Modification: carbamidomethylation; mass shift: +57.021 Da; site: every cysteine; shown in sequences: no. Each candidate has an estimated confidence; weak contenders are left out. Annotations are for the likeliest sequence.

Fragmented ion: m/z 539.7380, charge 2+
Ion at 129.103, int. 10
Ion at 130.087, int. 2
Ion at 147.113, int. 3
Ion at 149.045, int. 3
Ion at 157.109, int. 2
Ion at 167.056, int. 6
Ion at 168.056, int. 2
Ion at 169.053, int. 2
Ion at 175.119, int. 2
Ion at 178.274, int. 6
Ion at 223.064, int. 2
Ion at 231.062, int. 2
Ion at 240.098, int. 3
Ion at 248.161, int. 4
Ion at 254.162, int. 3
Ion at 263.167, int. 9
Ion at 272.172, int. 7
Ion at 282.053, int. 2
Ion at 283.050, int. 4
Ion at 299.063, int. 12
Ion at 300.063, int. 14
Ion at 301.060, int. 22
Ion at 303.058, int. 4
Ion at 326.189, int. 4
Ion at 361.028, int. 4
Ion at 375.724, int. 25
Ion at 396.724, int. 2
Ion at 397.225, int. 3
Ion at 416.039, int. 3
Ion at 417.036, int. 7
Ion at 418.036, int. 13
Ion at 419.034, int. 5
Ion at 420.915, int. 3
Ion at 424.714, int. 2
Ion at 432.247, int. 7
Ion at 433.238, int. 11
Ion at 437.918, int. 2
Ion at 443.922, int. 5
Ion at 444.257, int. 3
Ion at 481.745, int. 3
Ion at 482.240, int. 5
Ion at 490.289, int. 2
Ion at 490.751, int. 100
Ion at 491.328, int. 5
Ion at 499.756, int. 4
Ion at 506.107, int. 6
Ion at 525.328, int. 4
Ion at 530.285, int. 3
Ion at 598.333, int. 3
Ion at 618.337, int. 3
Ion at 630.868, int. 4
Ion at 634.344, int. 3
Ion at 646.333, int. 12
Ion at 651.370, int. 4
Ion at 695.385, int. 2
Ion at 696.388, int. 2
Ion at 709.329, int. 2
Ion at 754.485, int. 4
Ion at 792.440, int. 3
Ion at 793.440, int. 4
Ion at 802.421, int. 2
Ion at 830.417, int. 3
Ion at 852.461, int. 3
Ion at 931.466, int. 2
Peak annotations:
* 175.119 = y1 +R
* 272.172 = y2 +P
* 525.328 = y4 +PR
* 263.167 = y4²⁺
* 424.714 = y7²⁺ +VGS[+79.9663]
* 231.062 = b2 +DD
* 157.109 = y1-H2O
* 254.162 = y2-H2O
* 651.370 = y6-H3PO4
* 326.189 = y6-H3PO4²⁺
* 375.724 = y7-H3PO4²⁺
* 433.238 = y8-H3PO4²⁺
* 709.329 = b7-H3PO4
* 490.751 = precursor-H3PO4²⁺
First choice: DDVGS[+79.9663]PRPR
Reliability: 0.99
Modifications: phosphorylation on S5; Monoisotopic mass: 1077.4604 Da; Intensity explained: 43%; Bonds covered: 4 of 8

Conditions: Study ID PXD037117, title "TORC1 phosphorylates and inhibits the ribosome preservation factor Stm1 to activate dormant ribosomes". Organisms in this study: Saccharomyces cerevisiae and Homo sapiens. The sample: extract: phosphopeptides (Fe(III)-IMAC enrichment). Instrument | Orbitrap Fusion Lumos.